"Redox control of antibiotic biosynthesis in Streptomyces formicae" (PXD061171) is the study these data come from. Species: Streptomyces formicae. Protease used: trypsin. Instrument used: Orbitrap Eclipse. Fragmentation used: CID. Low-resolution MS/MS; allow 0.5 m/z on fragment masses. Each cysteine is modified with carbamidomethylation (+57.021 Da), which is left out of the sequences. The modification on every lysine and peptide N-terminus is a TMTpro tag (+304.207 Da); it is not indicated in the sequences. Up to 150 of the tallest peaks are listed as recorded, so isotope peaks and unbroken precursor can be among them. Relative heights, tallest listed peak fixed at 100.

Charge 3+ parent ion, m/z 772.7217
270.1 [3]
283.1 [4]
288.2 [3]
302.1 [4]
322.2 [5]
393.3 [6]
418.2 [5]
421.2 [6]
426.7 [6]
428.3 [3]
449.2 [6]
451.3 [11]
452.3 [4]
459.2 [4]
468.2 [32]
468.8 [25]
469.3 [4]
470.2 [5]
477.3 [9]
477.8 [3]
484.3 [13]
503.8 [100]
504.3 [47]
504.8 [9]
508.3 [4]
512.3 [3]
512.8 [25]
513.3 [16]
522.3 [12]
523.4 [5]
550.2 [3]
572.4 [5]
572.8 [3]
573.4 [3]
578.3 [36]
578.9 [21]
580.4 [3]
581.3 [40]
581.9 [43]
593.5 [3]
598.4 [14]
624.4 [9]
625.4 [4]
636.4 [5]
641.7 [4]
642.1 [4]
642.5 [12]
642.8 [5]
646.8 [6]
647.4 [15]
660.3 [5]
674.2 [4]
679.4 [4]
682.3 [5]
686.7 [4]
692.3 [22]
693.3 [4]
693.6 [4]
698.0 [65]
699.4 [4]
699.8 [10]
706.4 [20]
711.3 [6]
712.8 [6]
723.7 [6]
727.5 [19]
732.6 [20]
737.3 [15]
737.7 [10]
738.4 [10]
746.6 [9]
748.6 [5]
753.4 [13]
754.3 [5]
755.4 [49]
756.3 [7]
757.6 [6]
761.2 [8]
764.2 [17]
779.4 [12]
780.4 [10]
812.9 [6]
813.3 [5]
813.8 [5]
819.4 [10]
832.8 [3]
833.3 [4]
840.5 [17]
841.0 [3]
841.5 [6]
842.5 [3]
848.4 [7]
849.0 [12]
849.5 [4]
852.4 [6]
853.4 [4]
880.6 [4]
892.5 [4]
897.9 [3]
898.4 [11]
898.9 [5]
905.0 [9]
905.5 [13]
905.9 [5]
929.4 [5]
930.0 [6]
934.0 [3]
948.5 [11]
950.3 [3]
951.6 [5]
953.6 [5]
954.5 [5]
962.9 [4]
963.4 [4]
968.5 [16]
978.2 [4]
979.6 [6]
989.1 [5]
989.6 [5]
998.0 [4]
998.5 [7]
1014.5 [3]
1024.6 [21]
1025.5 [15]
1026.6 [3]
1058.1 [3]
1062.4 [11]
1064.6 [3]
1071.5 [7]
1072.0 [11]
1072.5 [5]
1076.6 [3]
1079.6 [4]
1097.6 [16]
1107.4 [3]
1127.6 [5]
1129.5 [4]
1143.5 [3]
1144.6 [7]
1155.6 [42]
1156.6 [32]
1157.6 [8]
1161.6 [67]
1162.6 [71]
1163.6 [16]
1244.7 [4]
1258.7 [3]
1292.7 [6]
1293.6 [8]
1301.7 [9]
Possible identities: {"DGFEVTAMPDGLSGLEAFR": "firm, 99%"}
Mods: only the fixed ones; Formula: C96[13C]7H159N23[15N]2O33S; Theoretical neutral mass: 2315.1428 Da; Precursor error: +0.2 ppm; Bond coverage: 14 of 18; Species: Streptomyces formicae; Precursor neutral mass: 2315.143 Da
Fragment matches:
- 322.2: y(2)
- 393.3: y(3)
- 477.3: b(2)
- 522.3: y(4)
- 523.4: y(4) isotope
- 578.3: b(8) 2+
- 581.3: y(11) 2+
- 624.4: b(3)
- 625.4: b(3) isotope
- 692.3: y(6)
- 693.3: y(6) isotope
- 753.4: b(4)
- 754.3: b(4) isotope
- 779.4: y(7)
- 852.4: b(5)
- 892.5: y(8)
- 898.4: b(15) 2+
- 1024.6: b(7)
- 1025.5: b(7) isotope
- 1064.6: y(10)
- 1072.0: b(18) 2+
- 1155.6: b(8)
- 1156.6: b(8) isotope
- 1161.6: y(11)
- 1292.7: y(12)